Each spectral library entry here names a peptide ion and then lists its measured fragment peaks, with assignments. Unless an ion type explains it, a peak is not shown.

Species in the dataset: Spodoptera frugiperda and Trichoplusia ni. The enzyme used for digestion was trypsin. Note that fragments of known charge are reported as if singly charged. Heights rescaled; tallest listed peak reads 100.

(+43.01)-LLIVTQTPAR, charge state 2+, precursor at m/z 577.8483
129.102 14 a1
157.097 31 b1
175.119 2 y1
185.165 3 internal IV-CO
199.180 6 internal LI-CO
213.161 1 internal IV
227.176 7 internal LI
242.186 2 a2
270.182 66 b2
326.182 3 y3-NH3
343.211 9 y3
383.265 24 b3
434.258 2 y8-H2O++
444.257 11 y4
572.316 15 y5
655.354 5 y6-H2O
673.362 67 y6
754.422 3 y7-H2O
772.432 100 y7
867.498 3 y8-H2O
885.517 56 y8
998.602 12 y9
Conf.: 0.85

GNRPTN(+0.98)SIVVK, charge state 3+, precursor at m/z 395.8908
129.103 41 y1-H2O
130.087 45 y1-NH3
147.113 100 y1
155.045 12 b2-NH3
171.149 20 internal VV-CO
172.072 8 b2
173.129 46 y3++
185.165 11 internal IV-CO
199.144 10 internal VV
201.124 25 internal SI
213.160 18 internal IV
228.170 10 y2-H2O
246.181 84 y2
271.152 10 internal NR
300.192 17 internal SIV
311.146 35 b3-NH3
316.151 8 internal N(+0.98)SI
328.173 63 b3
345.250 79 y3
415.220 12 internal N(+0.98)SIV
458.334 40 y4
462.235 75 b9-NH3++
470.234 15 internal RPTN(+0.98)
498.276 9 a5
507.801 14 y9++
508.268 9 b5-H2O
509.247 12 b5-NH3
526.275 22 b5
545.367 54 y5
624.275 31 b6-NH3
641.300 31 b6
660.399 35 y6
710.323 23 b7-H2O
711.310 26 b7-NH3
728.333 42 b7
761.444 16 y7
841.420 9 b8
Conf.: 0.99

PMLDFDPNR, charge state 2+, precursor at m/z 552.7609
120.081 36 immonium F
158.093 4 y1-NH3
175.119 28 y1
201.106 49 a2
212.103 4 internal PN
213.087 3 internal DP
229.100 28 b2
272.135 4 y2-NH3
360.158 3 internal MLD
368.203 3 y3-H2O
369.188 13 y3-NH3
386.215 100 y3
457.212 4 b4
501.240 4 y4
648.310 15 y5
763.336 14 y6
876.420 22 y7
1007.462 14 y8
Conf.: 0.99